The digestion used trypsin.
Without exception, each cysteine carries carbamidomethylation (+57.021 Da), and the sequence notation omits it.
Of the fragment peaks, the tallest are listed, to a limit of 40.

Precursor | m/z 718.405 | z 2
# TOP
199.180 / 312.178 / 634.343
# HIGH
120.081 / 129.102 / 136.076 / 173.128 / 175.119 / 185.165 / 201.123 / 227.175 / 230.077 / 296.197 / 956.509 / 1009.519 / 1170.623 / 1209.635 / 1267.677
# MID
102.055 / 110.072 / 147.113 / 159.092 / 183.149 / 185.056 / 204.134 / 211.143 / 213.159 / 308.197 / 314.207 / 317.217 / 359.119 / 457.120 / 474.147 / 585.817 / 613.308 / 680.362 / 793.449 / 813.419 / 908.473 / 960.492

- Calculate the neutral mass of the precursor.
  The expression (m/z − 1.00728) × 2 evaluates to 1434.795 Da.

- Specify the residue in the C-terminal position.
  K (lysine).

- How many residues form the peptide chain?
  13 amino acid residues.

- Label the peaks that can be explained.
  199.180 a2, 120.081 immonium F, 227.175 b2, 1209.635 y11, 1009.519 y9, 129.102 y1-H2O, 296.197 b3-H2O, 314.207 b3, 147.113 y1, 908.473 y8, 680.362 y6, 793.449 y7, 317.217 y3, 204.134 y2

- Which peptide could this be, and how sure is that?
  ILSITDLTFN[+0.9840]LGK [good, 95%]

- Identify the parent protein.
  Sucrase-isomaltase, intestinal (Sis, F8VQM5), residues 903 to 915.

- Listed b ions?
  b2 and b3.